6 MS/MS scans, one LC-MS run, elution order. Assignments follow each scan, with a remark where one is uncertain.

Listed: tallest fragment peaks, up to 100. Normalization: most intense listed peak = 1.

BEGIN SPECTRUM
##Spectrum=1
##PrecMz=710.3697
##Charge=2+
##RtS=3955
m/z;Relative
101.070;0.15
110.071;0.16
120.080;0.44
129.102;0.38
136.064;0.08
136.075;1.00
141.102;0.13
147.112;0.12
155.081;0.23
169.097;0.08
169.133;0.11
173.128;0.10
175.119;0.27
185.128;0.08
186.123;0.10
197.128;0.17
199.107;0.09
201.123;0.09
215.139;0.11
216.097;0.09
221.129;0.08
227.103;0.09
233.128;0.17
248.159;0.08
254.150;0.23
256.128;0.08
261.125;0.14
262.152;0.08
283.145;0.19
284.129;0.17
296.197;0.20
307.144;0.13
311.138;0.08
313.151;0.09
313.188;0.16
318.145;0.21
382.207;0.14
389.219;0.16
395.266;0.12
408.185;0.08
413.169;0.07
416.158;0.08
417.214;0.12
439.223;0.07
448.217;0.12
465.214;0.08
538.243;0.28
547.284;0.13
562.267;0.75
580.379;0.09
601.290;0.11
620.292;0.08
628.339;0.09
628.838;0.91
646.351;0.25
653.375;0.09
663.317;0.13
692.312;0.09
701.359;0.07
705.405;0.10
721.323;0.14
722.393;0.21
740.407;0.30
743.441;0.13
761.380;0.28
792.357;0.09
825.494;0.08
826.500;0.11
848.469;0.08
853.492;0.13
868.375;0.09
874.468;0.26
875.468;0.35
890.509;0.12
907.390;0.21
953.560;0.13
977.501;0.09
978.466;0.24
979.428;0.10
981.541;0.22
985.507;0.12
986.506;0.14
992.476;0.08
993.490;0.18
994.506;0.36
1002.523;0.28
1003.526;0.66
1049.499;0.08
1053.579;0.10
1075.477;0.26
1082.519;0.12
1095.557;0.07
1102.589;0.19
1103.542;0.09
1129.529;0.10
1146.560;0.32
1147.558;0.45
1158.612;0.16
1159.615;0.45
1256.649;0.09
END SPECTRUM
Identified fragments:
136.08  Y immonium
628.84  y12 2+ iso1
1003.53  y9 iso1
1159.62  y11 iso1
875.47  y8 iso1
761.38  y7
1002.52  y9
175.12  y1
874.47  y8
646.35  y6
254.15  internal PGV
318.15  b3
233.13  a2
1158.61  y11
389.22  a4
101.07  Q immonium
261.13  b2
382.21  internal PGVQ
547.28  y5
417.21  b4
448.22  y4
628.34  y12 2+
701.36  precursor-NH3 2+
Top hit: YPGVQIDVVGTDR as its M+1 isotope
Est. probability: 99%

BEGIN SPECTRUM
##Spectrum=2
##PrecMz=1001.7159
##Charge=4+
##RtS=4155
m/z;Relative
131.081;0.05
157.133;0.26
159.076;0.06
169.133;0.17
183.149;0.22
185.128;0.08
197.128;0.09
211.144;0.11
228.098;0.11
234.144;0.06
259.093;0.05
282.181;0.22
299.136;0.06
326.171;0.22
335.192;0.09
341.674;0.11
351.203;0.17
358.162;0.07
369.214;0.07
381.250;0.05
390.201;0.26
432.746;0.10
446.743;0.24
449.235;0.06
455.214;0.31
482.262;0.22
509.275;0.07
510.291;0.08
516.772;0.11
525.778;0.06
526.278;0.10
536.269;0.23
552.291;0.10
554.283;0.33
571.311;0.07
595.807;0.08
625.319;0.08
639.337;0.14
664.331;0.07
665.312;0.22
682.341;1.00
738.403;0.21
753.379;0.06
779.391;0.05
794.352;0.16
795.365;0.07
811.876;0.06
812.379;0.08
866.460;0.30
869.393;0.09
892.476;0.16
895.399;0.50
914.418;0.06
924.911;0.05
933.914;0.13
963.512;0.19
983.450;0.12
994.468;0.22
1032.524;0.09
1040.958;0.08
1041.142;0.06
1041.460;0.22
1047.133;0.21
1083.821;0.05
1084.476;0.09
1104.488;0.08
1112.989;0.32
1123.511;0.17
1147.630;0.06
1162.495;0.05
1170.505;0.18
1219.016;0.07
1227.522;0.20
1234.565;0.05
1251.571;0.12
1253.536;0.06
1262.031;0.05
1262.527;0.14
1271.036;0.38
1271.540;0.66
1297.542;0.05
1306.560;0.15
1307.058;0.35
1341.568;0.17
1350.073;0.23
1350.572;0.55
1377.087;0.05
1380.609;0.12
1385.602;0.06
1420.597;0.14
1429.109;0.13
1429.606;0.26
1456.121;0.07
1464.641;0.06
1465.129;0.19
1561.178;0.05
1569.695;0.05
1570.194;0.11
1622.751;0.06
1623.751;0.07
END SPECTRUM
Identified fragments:
682.34  internal PVEEVQ
1271.54  y23 2+ iso1
1350.57  y25 2+ iso1
895.40  y8
1271.04  y23 2+
1307.06  y24 2+ iso1
554.28  internal PVEEV
1112.99  y20 2+
455.21  internal PVEE
866.46  b8
1429.61  y27 2+ iso1
157.13  a2
536.27  y5
1350.07  y25 2+
326.17  internal PVE
665.31  y6
282.18  b3
994.47  y9
183.15  internal LP-CO
738.40  b7
1227.52  y22 2+
963.51  b9
1170.51  y21 2+
1341.57  y25-NH3 2+
169.13  internal PV-CO
1123.51  y10
794.35  y7
1306.56  y24 2+
639.34  b6
1262.53  y23-NH3 2+
1420.60  y27-NH3 2+
933.91  y16 2+
1429.11  y27 2+
1251.57  y11
1380.61  y12
983.45  y17 2+
1570.19  y30 2+ iso1
211.14  internal LP
335.19  y3
1084.48  y19 2+
197.13  internal PV
869.39  y15 2+
185.13  b2
812.38  y14 2+ iso1
510.29  b5
1040.96  y18 2+
358.16  internal VEE
369.21  internal PLAS
1623.75  y14 iso1
1456.12  y28-NH3 2+
1219.02  y22-NH3 2+
1622.75  y14
1385.60  y26 2+
1147.63  b11
449.24  y4
234.14  y2
811.88  y14 2+
159.08  internal AS
1262.03  y23-H2O 2+
924.91  y16-H2O 2+
259.09  internal EE
131.08  internal AS-CO
1377.09  y26-NH3 2+
1569.70  y30 2+
1297.54  y24-H2O 2+
381.25  b4
1561.18  y30-NH3 2+
Top hit: ALPVEEVQPLASASASNDGSDVEN[+0.9840]NKEQEVTEESNTSK
Est. probability: 80%
Also possible: ALPVEEVQPLASASASNDGSDVENN[+0.9840]KEQEVTEESNTSK 15%
Same sequence; the site is what is uncertain.

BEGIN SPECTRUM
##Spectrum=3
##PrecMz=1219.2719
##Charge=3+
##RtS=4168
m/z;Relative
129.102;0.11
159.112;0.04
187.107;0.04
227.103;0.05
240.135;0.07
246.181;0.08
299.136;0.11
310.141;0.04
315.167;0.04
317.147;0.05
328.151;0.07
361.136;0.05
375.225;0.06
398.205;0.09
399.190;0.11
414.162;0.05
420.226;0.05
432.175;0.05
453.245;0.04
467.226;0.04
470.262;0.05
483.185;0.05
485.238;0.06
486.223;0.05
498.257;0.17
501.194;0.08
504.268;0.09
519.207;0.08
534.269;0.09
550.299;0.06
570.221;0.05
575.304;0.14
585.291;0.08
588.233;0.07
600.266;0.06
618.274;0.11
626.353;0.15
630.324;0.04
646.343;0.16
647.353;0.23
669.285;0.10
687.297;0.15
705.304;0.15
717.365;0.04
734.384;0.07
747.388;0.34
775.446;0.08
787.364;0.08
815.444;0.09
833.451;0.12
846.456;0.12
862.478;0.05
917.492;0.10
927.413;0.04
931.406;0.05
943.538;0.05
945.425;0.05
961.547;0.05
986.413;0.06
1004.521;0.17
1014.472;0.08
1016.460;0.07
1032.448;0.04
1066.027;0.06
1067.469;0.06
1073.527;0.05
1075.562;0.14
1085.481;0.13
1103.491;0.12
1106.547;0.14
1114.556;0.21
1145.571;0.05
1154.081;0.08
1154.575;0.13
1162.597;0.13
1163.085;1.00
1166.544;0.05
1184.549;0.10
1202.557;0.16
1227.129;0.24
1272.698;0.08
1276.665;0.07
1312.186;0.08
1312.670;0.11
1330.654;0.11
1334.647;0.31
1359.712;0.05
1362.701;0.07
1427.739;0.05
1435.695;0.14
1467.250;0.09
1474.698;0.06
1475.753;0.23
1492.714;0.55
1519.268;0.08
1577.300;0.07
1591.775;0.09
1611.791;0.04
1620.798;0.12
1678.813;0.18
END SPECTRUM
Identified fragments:
1163.09  y24 2+
1492.71  y16
747.39  y7
1334.65  y14
647.35  internal PPPQNI
1114.56  y23 2+
1678.81  y18
1004.52  y10
498.26  internal PETAV
646.34  y6
1202.56  b13
705.30  b8
687.30  b8-H2O
575.30  y5
1435.70  y15
1075.56  y11
1154.58  y24-NH3 2+
1085.48  b12-H2O
1162.60  y12
846.46  y8
1103.49  b12
618.27  b7
399.19  internal PETA
129.10  y1-H2O
1312.67  y27 2+
1184.55  b13-H2O
917.49  y9
398.21  b5-H2O
534.27  internal PPPQN
504.27  y4
1591.78  y17
246.18  y2
1154.08  y24-H2O 2+
240.14  b3-H2O
328.15  internal PET
550.30  internal PPQNI
1474.70  y16-H2O
600.27  b7-H2O
1066.03  y22 2+
375.23  y3
485.24  b6-H2O
931.41  b10
420.23  internal PPPQ
227.10  internal PE
361.14  internal GTSD
1145.57  y12-NH3
317.15  internal SAGT
310.14  internal PET-H2O
187.11  b2
315.17  b4
1032.45  b11
159.11  a2
453.25  internal PQNI
Top hit: VSAGTSDSPETAVEPPPQNISVGTN[+0.9840]GSASAVTAAEEVK
Est. probability: 90%

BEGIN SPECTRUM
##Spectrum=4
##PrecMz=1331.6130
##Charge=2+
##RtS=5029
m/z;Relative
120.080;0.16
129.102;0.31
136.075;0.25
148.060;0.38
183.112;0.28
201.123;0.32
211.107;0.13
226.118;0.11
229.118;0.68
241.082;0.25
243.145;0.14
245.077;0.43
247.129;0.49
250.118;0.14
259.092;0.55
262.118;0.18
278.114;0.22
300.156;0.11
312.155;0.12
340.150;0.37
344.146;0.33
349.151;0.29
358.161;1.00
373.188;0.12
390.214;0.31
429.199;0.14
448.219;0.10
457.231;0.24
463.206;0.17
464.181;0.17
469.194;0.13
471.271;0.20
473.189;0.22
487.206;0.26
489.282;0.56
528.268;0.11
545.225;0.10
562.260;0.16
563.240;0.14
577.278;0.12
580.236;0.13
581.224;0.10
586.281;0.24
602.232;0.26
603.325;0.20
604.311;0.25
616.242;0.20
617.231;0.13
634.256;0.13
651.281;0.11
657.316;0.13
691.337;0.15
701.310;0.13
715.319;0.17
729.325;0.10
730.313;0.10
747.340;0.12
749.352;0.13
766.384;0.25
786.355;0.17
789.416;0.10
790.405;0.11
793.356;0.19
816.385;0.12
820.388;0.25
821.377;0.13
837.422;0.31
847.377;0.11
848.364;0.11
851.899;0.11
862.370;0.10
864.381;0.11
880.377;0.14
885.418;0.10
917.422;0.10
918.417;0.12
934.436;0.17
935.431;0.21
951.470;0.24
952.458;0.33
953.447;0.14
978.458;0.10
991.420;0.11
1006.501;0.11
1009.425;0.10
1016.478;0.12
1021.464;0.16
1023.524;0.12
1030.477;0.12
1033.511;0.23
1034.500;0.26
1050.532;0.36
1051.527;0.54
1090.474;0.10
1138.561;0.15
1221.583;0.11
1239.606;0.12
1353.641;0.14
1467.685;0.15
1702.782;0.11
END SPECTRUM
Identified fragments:
358.16  y3-H2O
229.12  y2-H2O
489.28  b4
259.09  internal EE
1051.53  b9
247.13  y2
245.08  internal DE
148.06  y1
344.15  internal DEV
952.46  b8
390.21  b3
837.42  b7
349.15  internal NYA
487.21  y4-H2O
1034.50  b9-NH3
766.38  b6
820.39  b7-NH3
136.08  Y immonium
241.08  internal EE-H2O
586.28  y5-H2O
457.23  internal LDEV
1033.51  b9-H2O
278.11  internal NY
473.19  internal DEVE
935.43  b8-NH3
471.27  b4-H2O
603.33  b5
262.12  b2
464.18  internal NYAN[+0.9840]
934.44  b8-H2O
715.32  y6-H2O
1021.46  b18-NH3 2+
120.08  F immonium
1467.69  b13
1138.56  b10
429.20  internal ALDE
1353.64  b12
243.15  internal NK
250.12  internal NY-CO
749.35  b6-NH3
1023.52  a9
373.19  b3-NH3
1239.61  b11
300.16  internal ALD
1221.58  b11-H2O
848.36  y7
448.22  internal VNYA
Top hit: FNKVNYAN[+0.9840]VSTNNYALDEVEEVE
Est. probability: 95%

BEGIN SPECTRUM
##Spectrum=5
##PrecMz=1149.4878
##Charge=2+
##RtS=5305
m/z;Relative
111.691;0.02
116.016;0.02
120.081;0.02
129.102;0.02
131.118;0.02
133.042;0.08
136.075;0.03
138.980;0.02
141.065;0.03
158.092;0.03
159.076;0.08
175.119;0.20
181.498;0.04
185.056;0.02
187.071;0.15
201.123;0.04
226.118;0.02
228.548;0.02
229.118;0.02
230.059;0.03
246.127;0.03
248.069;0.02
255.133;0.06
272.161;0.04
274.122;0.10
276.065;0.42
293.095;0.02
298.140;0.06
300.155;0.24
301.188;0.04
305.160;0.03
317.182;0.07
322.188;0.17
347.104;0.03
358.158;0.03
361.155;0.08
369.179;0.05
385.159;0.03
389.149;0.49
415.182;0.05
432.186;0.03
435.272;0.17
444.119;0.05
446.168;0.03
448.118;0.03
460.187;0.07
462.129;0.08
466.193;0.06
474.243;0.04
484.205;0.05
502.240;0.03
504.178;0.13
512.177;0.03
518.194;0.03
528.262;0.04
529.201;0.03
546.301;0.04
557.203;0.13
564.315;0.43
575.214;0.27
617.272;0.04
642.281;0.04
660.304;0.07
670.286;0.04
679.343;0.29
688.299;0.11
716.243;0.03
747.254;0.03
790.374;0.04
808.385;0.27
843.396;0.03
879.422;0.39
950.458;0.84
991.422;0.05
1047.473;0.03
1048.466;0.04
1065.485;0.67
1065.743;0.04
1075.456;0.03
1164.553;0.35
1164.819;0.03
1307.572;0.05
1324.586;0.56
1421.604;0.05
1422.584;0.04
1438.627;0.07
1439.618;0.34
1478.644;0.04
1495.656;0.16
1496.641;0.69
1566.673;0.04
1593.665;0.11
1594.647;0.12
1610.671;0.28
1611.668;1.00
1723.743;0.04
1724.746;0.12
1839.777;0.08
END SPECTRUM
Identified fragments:
950.46  y8
1496.64  y13
1065.49  y9
1324.59  y11
389.15  internal IC[+57.0215]D
564.32  y4
276.07  internal C[+57.0215]D
879.42  y7
1164.55  y10
1439.62  y12
679.34  y5
1610.67  y14
808.39  y6
575.21  b5
300.16  b3
175.12  y1
322.19  y2
435.27  y3
187.07  b2
557.20  b5-H2O
688.30  b6
274.12  internal IC[+57.0215]
159.08  a2
133.04  C(cam) immonium
460.19  b4
660.30  a6
1421.60  y12-H2O
790.37  y6-H2O
201.12  internal DI-CO
1048.47  y9-NH3
546.30  y4-H2O
670.29  b6-H2O
1422.58  y12-NH3
272.16  a3
305.16  y2-NH3
246.13  internal IC[+57.0215]-CO
1047.47  y9-H2O
518.19  internal EIC[+57.0215]D
446.17  internal C[+57.0215]VDA
358.16  internal DEL
158.09  y1-NH3
229.12  internal DI
248.07  internal C[+57.0215]D-CO
120.08  F immonium
Top hit: GEIC[+57.0215]DINGN[+0.9840]C[+57.0215]VDAAEDELFR
Est. probability: 70%
Also possible: GEIC[+57.0215]DIN[+0.9840]GNC[+57.0215]VDAAEDELFR 25%
Same sequence; the site is what is uncertain.

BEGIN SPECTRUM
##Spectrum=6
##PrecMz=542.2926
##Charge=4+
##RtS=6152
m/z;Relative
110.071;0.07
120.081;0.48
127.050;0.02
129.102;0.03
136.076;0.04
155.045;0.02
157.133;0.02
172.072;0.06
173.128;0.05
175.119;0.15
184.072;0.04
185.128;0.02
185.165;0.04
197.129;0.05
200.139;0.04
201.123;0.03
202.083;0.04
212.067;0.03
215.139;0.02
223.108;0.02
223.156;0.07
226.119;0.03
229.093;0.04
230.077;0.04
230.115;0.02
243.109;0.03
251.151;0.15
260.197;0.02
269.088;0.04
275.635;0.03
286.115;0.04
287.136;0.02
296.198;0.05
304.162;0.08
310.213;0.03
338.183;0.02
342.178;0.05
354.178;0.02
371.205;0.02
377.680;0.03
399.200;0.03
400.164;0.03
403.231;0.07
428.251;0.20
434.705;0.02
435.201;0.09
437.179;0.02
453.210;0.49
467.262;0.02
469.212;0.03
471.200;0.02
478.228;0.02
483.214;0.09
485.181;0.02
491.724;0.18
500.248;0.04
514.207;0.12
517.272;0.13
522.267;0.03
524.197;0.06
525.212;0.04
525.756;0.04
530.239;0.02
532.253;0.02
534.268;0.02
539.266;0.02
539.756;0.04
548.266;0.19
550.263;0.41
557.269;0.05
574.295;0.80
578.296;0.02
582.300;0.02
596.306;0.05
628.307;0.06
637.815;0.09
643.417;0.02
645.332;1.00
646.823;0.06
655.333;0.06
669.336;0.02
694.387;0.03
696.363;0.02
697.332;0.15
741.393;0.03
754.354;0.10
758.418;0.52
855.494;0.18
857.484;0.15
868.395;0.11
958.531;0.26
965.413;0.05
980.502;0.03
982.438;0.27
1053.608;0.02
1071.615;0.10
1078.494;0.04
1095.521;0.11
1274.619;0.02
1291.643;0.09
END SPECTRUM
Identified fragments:
645.33  y6
574.30  y5
758.42  y7
453.21  b4
120.08  F immonium
550.26  b5
982.44  b9
958.53  y9
548.27  b10 2+
491.72  b9 2+
175.12  y1
697.33  b6
857.48  y8
251.15  b2
517.27  y4
1095.52  b10
868.40  b8
1071.62  y10
754.35  b7
483.21  b9-NH3 2+
435.20  b4-H2O
1291.64  b12-H2O
304.16  y2
110.07  H immonium
403.23  y3
223.16  a2
646.82  b12-NH3 2+
655.33  b12 2+
172.07  internal GN
628.31  y6-NH3
965.41  b9-NH3
557.27  y5-NH3
173.13  internal LS-CO
197.13  internal LT-H2O
342.18  internal NNL
286.12  internal GNN
539.76  b10-NH3 2+
1078.49  b10-NH3
500.25  y4-NH3
229.09  internal NN
522.27  a5
399.20  internal GNNL
201.12  internal LS
377.68  b7 2+
243.11  internal AGN
741.39  y7-NH3
275.64  b5 2+
287.14  y2-NH3
434.71  b8 2+
215.14  internal LT
338.18  b3
157.13  internal IA-CO
532.25  b5-H2O
530.24  internal PFGNN
669.34  a6
185.13  internal IA
1053.61  y10-H2O
Top hit: HLSDPFGNNLLTVIAGNVER
Est. probability: 90%

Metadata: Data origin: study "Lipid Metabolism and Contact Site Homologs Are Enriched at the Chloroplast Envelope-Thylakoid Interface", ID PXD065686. The sample originates from Lathyrus oleraceus. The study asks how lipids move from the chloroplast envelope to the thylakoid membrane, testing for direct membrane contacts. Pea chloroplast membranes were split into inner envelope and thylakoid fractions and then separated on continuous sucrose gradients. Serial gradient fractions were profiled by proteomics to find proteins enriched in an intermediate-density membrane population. Sample conditions: material: chloroplast membrane fraction; extract: sucrose gradient membrane fraction, in-gel tryptic digest. The proteins were cleaved with trypsin. The data come from Orbitrap Eclipse.